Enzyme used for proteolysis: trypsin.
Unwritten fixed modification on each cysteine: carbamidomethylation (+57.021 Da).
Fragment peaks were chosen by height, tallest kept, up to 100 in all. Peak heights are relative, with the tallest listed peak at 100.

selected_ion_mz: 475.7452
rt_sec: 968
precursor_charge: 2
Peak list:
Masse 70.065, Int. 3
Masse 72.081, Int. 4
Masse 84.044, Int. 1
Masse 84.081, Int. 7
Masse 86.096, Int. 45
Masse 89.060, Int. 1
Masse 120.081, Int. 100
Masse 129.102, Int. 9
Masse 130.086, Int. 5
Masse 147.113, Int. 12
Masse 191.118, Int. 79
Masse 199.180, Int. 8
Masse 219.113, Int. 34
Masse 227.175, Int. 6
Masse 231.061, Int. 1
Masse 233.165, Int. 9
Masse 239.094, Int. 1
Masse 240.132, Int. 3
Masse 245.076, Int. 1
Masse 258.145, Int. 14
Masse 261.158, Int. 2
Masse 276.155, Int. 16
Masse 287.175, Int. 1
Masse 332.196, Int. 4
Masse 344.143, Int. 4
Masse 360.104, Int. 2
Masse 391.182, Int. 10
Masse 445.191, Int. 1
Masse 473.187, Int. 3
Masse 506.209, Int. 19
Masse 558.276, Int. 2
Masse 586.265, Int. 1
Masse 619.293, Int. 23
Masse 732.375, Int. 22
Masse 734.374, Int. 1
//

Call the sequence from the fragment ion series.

With a charge of 2+, the precursor at m/z 475.7452 amounts to 949.476 Da as a neutral molecule.

y series, reading in from the C-terminus, initial value water plus a proton (19.018):
y1 147.113: +128.095 = K
y2 276.155: +129.042 = E
y3 391.182: +115.027 = D
y4 506.209: +115.027 = D
y5 619.293: +113.084 = L/I
y6 732.375: +113.082 = L/I
Between the last y ion and the whole peptide (MH+): 218.11 = a gap (could be A + F, in either order)

Beginning at a proton (1.007), read the b ions from the N-terminus:
b2 219.113: +218.106 = a gap (could be A + F, in either order)
b3 332.196: +113.083 = L/I

Reading, N- to C-terminus: [gap 218.106]LLDDEK (unresolved stretches are given as masses). Each L may be isoleucine.

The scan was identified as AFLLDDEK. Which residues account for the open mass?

218.106 = AF (calculated 218.106)
Total: 949.476 Da calculated, 949.476 Da from the precursor.

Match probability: 99%
Peak annotations: 84.044 = immonium E-H2O | 84.081 = immonium K-NH3 | 86.096 = immonium L/I | 120.081 = immonium F | 129.102 = y1-H2O | 130.086 = y1-NH3 | 147.113 = y1 | 191.118 = a2 | 199.180 = internal-LL-CO | 219.113 = b2 | 227.175 = internal-LL | 231.061 = internal-DD | 233.165 = internal-FL-CO | 245.076 = internal-DE | 258.145 = y2-H2O | 261.158 = internal-FL | 276.155 = y2 | 332.196 = b3 | 344.143 = internal-LDD | 360.104 = internal-DDE | 391.182 = y3 | 473.187 = internal-LDDE | 506.209 = y4 | 619.293 = y5 | 732.375 = y6